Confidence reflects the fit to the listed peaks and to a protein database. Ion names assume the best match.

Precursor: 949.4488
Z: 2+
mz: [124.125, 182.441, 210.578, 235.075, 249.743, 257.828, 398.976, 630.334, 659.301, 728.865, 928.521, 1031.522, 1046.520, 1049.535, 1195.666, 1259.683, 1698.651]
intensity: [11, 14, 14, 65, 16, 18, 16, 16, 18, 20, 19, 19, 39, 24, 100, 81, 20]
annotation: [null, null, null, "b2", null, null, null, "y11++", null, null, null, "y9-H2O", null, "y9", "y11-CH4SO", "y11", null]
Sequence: M[+15.9949]SSTDTPLGTLQM[+15.9949]LQDK - 60%; alternatively none of these - 40%
Measured neutral mass: 1896.883 Da

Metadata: The study's record names Spodoptera frugiperda and Trichoplusia ni. The sample: strain: High Five; material: cells; extract: tryptic peptides, high pH reversed-phase prefractionated; method: MaxQuant Andromeda peak list, HCD FTMS. Digestion of the proteins employed trypsin. Processing: isotope clusters collapsed and converted to charge 1; other peaks left as measured.